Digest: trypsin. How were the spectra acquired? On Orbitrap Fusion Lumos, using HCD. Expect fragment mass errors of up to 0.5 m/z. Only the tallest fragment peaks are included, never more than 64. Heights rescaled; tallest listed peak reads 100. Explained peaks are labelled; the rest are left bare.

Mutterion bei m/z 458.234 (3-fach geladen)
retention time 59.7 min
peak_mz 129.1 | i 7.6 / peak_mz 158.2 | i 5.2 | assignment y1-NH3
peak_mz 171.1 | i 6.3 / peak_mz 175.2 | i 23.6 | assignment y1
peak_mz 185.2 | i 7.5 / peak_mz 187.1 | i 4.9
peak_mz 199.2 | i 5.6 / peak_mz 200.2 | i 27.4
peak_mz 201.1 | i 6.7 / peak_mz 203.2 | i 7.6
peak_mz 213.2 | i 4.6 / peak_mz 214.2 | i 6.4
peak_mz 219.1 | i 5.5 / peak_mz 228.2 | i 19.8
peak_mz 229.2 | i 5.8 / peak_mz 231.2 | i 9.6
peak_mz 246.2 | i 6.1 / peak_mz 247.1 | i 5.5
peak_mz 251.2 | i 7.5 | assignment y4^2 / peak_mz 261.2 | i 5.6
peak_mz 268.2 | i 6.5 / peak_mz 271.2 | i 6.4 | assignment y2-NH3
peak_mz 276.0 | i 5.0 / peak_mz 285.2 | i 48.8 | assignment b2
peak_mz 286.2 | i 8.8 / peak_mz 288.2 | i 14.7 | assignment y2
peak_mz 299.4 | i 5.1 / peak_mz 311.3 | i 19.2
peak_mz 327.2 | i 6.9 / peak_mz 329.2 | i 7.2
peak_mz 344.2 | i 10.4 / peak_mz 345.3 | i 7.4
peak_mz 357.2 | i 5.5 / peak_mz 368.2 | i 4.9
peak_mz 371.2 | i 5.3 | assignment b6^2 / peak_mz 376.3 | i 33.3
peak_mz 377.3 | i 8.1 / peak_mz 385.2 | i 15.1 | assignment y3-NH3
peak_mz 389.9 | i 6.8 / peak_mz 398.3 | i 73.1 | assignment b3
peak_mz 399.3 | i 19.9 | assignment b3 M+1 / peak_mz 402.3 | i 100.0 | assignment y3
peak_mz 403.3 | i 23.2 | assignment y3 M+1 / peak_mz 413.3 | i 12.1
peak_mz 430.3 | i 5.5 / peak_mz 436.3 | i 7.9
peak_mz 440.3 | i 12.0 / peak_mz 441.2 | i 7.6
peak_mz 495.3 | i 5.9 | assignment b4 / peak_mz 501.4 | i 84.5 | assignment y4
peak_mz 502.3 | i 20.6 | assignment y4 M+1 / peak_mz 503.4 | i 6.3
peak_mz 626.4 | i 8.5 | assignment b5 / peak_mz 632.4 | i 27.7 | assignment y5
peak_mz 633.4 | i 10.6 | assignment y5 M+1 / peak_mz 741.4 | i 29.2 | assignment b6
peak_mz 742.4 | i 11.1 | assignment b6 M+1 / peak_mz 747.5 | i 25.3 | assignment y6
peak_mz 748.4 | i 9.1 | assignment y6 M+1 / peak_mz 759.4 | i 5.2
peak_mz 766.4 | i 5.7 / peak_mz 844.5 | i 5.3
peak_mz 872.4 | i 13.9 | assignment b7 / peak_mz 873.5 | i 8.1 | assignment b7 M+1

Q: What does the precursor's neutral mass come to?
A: 1371.680 Da, where the mass equals 3 times (m/z − 1.00728).

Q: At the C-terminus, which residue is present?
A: R, that is, arginine.

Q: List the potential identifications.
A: FHLPMDMVNIR 99%

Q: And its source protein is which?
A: Nebulin-related-anchoring protein (NRAP, Q86VF7), residues 628 to 638.